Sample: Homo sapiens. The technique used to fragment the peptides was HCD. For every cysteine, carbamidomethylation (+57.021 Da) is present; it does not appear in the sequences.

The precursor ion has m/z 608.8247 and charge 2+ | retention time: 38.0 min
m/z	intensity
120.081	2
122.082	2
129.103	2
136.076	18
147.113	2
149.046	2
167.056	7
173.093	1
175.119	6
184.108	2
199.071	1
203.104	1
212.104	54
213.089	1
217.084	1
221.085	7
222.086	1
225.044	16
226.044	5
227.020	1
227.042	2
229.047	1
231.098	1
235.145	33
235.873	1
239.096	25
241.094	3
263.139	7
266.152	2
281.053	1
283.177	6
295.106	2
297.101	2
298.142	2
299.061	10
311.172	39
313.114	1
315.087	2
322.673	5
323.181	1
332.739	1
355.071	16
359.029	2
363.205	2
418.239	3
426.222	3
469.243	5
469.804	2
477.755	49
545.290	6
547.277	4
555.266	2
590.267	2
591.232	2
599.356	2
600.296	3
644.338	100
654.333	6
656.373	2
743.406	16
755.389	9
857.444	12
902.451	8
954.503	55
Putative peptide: YVPNVPEGSVR - 0.99
PTMs: none | Precursor mass error: +8.3 ppm | Protein: Rab GTPase-activating protein 1-like (RABGAP1L, Q5R372) | Location: 171-181 | Order taken from the database: Y1-V2, P6-E7, G8-V10
Assigned peaks: 136.076 imm Y; 175.119 y1; 184.108 internal-PN-CO; 212.104 internal-PN; 235.145 a2; 263.139 b2; 311.172 internal-VPN; 322.673 y6^2; 363.205 y7-H2O^2; 418.239 y4; 469.243 y9-NH3^2; 477.755 y9^2; 644.338 y6; 743.406 y7; 857.444 y8; 954.503 y9